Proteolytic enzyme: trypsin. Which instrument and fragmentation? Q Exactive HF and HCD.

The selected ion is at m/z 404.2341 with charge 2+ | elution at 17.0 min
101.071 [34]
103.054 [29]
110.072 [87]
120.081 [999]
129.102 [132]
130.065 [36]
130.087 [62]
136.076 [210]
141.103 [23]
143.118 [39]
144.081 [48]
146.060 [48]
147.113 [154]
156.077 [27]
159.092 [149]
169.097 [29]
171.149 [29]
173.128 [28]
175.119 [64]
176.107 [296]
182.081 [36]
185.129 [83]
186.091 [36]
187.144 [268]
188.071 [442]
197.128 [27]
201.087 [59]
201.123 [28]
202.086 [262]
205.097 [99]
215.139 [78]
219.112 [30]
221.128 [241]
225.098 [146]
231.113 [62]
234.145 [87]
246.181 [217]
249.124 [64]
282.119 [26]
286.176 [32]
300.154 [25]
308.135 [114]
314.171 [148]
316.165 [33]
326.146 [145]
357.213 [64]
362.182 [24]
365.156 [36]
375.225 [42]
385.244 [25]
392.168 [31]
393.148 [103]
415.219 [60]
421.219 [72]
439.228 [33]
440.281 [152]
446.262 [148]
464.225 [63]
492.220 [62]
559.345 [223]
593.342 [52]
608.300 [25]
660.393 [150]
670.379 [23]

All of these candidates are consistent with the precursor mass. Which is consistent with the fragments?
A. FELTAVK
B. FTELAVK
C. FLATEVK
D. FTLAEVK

Select D (FTLAEVK).

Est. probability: 0.99
Labelled peaks:
120.081,imm(F)
129.102,y1-H2O
130.087,y1-NH3
147.113,y1
221.128,a2
231.113,b2-H2O
246.181,y2
249.124,b2
286.176,int(TLA)
300.154,int(AEV)
314.171,int(LAE)
357.213,y3-H2O
375.225,y3
415.219,int(TLAE)
446.262,y4
559.345,y5
660.393,y6